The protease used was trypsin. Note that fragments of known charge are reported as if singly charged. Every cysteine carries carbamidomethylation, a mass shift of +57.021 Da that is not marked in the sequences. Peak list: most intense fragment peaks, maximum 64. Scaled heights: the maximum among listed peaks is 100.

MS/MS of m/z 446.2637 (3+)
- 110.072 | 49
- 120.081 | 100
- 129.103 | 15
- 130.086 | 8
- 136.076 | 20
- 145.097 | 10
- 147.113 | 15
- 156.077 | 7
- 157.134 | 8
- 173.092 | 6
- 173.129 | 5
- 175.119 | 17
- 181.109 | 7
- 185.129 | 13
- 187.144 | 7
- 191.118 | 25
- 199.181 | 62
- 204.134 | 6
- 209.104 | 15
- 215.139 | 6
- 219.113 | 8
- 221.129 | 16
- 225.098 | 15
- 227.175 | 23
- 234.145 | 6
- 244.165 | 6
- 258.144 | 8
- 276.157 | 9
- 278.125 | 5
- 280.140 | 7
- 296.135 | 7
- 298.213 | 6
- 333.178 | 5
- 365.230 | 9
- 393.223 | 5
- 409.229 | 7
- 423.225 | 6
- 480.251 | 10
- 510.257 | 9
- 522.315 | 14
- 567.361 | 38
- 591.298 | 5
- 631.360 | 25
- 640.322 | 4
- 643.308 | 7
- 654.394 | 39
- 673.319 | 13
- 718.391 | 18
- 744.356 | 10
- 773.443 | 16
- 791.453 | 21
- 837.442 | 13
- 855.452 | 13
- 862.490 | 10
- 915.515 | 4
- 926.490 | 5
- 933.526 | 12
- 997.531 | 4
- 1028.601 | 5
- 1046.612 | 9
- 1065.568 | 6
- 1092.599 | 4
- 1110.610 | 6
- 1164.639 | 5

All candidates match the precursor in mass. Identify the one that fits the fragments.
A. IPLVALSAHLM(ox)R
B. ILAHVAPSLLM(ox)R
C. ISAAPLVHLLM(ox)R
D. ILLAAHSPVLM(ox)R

Chosen: D (ILLAAHSPVLM(ox)R). Matches among the b and y ions: 1 for A, 4 for B, 1 for C and 8 for D.

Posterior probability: 0.99
Ions assigned: 110.072 -> immonium H, 175.119 -> y1, 199.181 -> a2, 227.175 -> b2, 278.125 -> int AHS-18, 280.140 -> int AAH, 296.135 -> int AHS, 298.213 -> int LLA, 333.178 -> y9^3+, 393.223 -> int LAAH, 567.361 -> y5-64, 631.360 -> y5, 654.394 -> y6-64, 718.391 -> y6, 791.453 -> y7-64, 837.442 -> y7-18, 855.452 -> y7, 862.490 -> y8-64, 926.490 -> y8, 933.526 -> y9-64, 997.531 -> y9, 1046.612 -> y10-64, 1092.599 -> y10-18, 1110.610 -> y10